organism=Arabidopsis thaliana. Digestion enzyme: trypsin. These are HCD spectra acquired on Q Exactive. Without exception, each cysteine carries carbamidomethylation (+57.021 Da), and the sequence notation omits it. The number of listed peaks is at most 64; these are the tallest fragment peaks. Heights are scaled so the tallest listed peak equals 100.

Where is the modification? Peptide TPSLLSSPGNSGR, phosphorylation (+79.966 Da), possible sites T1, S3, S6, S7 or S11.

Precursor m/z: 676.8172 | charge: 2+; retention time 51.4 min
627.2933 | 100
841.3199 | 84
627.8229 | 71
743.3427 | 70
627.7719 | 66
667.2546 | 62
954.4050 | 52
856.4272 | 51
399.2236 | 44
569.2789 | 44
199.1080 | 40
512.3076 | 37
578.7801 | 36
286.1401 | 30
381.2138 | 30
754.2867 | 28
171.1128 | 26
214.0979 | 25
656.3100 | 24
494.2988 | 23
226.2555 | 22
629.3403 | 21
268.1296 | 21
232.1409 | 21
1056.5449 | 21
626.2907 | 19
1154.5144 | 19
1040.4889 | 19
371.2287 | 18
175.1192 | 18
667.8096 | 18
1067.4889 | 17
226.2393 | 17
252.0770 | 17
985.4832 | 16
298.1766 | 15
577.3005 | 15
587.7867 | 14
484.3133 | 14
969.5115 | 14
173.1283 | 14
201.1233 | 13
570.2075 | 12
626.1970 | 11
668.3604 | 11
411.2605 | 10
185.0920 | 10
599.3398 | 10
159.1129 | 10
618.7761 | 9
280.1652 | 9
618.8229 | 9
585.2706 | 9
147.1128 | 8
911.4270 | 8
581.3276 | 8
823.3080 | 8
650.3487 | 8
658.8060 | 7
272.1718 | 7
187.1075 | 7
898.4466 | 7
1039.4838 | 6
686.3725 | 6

The modified site is S11, giving TPSLLSSPGNS[+79.9663]GR. Ion(s) y5 at 570.2075, y6 at 667.2546 and b7 at 686.3725: match for S11, no match for S7. The signal assigned to y5 at 570.2075, y6 at 667.2546 and y7 at 754.2867 is compatible with S11 and not with S6. Evidence: y6 at 667.2546, y8 at 841.3199 and y9 at 954.4050. Fits S11. Does not fit S3.

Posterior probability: 99%
Ions assigned: 171.1128 = a2, 173.1283 = int SL-CO, 175.1192 = y1, 185.0920 = int PS, 199.1080 = b2, 201.1233 = int SL, 232.1409 = y2, 268.1296 = b3-H2O, 280.1652 = int PSL-H2O, 286.1401 = b3, 298.1766 = int PSL, 371.2287 = a4, 381.2138 = b4-H2O, 399.2236 = b4, 411.2605 = int PSLL, 484.3133 = a5, 494.2988 = b5-H2O, 512.3076 = b5, 569.2789 = y6-H3PO4, 570.2075 = y5, 577.3005 = y12-H3PO4²⁺, 581.3276 = b6-H2O, 599.3398 = b6, 626.2907 = y12²⁺, 627.8229 = precursor-H3PO4²⁺, 656.3100 = y7-H3PO4, 667.2546 = y6, 667.8096 = precursor-H2O²⁺, 668.3604 = b7-H2O, 686.3725 = b7, 743.3427 = y8-H3PO4, 754.2867 = y7, 823.3080 = y8-H2O, 841.3199 = y8, 856.4272 = y9-H3PO4, 954.4050 = y9, 969.5115 = y10-H3PO4, 1056.5449 = y11-H3PO4, 1067.4889 = y10, 1154.5144 = y11